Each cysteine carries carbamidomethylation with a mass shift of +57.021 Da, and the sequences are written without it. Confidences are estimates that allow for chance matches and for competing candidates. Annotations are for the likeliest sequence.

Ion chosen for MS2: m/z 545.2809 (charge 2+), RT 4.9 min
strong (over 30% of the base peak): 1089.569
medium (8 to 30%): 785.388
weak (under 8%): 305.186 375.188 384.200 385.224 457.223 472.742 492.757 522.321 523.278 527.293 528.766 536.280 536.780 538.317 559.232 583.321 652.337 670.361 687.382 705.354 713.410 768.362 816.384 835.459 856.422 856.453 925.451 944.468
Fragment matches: 305.186 y3; 705.354 y7; 385.224 b3; 583.321 b5; 670.361 b6; 785.388 b7; 856.422 b8; 816.384 y8-H2O; 768.362 b7-NH3; 925.451 b9-H2O; 536.280 precursor-H2O++; 536.780 precursor-NH3++; 1089.569 precursor
First choice: RVEPTSDASK (confidence 99%)
Modifications: none; Matched intensity: 86%; Measured neutral mass: 1088.547 Da

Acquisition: Taxon: Arabidopsis thaliana. The sample: material: seedlings; time: 10 days; extract: anti-GFP immunoprecipitation. Protease: trypsin. Note that the data were acquired on timsTOF Pro with CID fragmentation.